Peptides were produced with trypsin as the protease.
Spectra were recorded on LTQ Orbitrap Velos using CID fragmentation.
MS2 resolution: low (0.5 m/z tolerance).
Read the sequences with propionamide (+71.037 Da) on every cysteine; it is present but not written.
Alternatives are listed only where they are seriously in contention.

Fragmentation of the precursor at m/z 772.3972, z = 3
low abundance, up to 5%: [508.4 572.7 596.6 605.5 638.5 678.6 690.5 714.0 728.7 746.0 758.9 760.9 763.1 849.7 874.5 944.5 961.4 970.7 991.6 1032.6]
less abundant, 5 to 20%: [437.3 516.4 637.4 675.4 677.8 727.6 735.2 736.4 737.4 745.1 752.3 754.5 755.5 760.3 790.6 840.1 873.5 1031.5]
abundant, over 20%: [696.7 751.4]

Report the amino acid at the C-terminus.
R, arginine.

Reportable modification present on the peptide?
Yes (oxidation on M3).

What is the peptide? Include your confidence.
IDM[+15.9949]GGEKDVPLISAHVESVFR - 0.99

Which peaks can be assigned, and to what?
508.4 (y4), 637.4 (y5), 638.5 (y5 isotope), 696.7 (y19 3+), 727.6 (y13 2+), 736.4 (y6), 737.4 (y6 isotope), 873.5 (y7), 874.5 (y7 isotope), 944.5 (y8), 961.4 (b9), 970.7 (y18 2+), 1031.5 (y9), 1032.6 (y9 isotope)

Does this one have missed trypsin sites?
Yes: after K7 (1 in all).

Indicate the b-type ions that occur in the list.
b9.

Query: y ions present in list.
y4, y5, y6, y7, y8, y9, y13, y18 and y19.

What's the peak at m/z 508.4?
m/z: 508.4 | Ion: y4 | Description: the last 4 residues (SVFR), charge 1+